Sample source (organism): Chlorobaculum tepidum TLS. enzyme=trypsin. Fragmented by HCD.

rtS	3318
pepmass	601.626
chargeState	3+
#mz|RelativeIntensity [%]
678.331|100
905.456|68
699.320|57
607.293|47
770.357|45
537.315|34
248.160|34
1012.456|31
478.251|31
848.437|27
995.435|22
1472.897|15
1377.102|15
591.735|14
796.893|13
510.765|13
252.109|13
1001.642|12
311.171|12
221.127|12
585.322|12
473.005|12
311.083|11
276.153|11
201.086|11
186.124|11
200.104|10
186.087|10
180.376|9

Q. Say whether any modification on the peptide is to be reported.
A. No reportable modification.

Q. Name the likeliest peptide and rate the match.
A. TFHQGGAAQGGIAETETK
ID confidence: almost certain, 99%
Other candidates: n/a

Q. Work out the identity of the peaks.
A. internal QG (186.087); internal AQ (200.104); internal AE (201.086); a_2 (221.127); y_2 (248.160); y_4 (478.251); y_5 (607.293); y_6 (678.331); b_7 (699.320); b_8 (770.357); y_8 (848.437); y_9 (905.456); b_11-NH3 (995.435); b_11 (1012.456)

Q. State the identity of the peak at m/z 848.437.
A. At m/z 848.437 the ion is y_8, which denotes the last 8 residues (GIAETETK), charge 1+.

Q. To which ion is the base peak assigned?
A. m/z 678.331 corresponds to y_6, i.e. the last 6 residues (AETETK), charge 1+.

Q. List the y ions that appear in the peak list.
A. y2, y4, y5, y6, y8 and y9.

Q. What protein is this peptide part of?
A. DNA-directed RNA polymerase subunit beta' (rpoC, Q8KG14), residues 990 to 1007.